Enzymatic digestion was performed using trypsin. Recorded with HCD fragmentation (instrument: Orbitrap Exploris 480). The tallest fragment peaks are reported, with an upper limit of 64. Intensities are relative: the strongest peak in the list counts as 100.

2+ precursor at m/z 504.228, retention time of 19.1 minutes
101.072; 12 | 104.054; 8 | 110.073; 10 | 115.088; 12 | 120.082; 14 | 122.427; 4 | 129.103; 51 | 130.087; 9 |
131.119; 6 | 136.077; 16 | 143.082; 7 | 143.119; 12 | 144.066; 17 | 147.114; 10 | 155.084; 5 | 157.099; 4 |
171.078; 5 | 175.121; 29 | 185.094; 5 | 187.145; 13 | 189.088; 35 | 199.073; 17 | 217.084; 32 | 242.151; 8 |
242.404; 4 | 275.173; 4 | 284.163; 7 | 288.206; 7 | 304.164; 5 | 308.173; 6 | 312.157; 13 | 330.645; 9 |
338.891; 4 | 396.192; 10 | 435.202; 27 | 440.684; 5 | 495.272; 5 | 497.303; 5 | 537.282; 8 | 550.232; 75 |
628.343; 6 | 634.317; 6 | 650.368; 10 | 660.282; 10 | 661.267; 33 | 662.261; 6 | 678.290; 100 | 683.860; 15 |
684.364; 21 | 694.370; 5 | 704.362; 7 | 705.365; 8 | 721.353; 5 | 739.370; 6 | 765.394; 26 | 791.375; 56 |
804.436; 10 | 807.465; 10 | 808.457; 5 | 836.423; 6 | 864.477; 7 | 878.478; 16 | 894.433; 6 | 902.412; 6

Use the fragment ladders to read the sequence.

Charge 2+ and m/z 504.228 put the neutral mass of the precursor at 1006.441 Da.

In the y series, reading runs from the C-terminus and begins at water plus a proton (19.018):
y1 175.121: +156.103 = R
y2 304.164: +129.043 = E
y3 435.202: +131.038 = M
y4 550.232: +115.030 = D
y5 678.290: +128.058 = Q
y6 791.375: +113.085 = L/I
Intact peptide (MH+) less the final y ion: 216.07 = perhaps C + L/I, or D + T, or E + S (order unknown)

These singly charged ions give only part of the sequence: [216.07]LQDMER. L stands for leucine or isoleucine, which have the same mass.

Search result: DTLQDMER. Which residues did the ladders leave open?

216.07 = DT (calculated 216.075)
The peptide's calculated mass is 1006.439 Da.

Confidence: firm, 99%
Annotation: 175.121 -> y(1); 304.164 -> y(2); 435.202 -> y(3); 550.232 -> y(4); 678.290 -> y(5); 791.375 -> y(6); 396.192 -> y(6)++; 217.084 -> b(2); 660.282 -> y(5)-H2O; 661.267 -> y(5)-NH3; 330.645 -> y(5)-H2O++; 199.073 -> b(2)-H2O; 312.157 -> b(3)-H2O; 189.088 -> a(2); 242.151 -> int(LQ); 101.072 -> imm(Q); 104.054 -> imm(M)